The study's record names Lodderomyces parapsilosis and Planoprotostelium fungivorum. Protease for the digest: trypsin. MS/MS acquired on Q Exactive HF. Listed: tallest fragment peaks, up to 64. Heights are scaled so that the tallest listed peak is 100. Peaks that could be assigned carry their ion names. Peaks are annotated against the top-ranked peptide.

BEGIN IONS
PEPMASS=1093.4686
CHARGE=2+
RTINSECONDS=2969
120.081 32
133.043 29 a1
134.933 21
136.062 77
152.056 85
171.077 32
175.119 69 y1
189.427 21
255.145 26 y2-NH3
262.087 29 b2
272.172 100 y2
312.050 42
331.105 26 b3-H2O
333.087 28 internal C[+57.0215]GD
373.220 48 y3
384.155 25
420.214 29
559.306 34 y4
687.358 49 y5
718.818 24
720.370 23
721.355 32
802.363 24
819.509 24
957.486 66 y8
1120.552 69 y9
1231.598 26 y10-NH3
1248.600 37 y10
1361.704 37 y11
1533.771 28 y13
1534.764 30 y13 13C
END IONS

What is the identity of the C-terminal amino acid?
Arginine (R).

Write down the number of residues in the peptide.
It contains 19 residues.

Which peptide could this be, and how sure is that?
  C[+57.0215]TSGSC[+57.0215]GDLQYGNVQWTPR: 0.99

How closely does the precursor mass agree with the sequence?
The theoretical value, m/z 1093.4731, yields a relative error of -4.1 ppm.